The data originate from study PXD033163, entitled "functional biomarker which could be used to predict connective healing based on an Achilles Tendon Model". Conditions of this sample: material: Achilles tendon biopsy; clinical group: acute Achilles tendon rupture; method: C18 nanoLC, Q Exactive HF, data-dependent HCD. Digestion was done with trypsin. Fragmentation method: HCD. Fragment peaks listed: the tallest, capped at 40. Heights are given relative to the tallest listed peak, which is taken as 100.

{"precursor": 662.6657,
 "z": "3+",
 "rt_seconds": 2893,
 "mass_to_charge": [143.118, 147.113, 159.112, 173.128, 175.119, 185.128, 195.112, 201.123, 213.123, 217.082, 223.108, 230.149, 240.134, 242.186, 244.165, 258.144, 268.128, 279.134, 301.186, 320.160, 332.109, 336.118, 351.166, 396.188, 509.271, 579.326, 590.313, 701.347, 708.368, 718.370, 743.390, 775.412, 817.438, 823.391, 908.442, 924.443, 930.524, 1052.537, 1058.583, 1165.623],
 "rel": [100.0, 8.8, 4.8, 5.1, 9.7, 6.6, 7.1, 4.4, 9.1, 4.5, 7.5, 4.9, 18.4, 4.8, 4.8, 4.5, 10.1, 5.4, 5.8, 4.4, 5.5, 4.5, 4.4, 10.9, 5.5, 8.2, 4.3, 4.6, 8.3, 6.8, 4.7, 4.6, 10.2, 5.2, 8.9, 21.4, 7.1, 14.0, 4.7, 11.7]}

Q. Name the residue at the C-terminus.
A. It is arginine (R).

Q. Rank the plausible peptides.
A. [Carbamidomethyl]-LSEDYGVLKTDEGIAYR
Reliability: 0.85
Not ruled out: other (confidence 0.15)

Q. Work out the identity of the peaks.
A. 143.118 a1, 175.119 y1, 185.128 int. IA, 217.082 int. SE, 230.149 a2, 240.134 b2-H2O, 242.186 int. LK, 258.144 b2, 320.160 int. YGV, 332.109 int. SED, 336.118 int. DYG, 579.326 y5, 708.368 y6, 823.391 y7, 908.442 y16^2, 924.443 y8, 1052.537 y9, 1165.623 y10

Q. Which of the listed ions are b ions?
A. b2.

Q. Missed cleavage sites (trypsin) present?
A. 1, C-terminal to K9.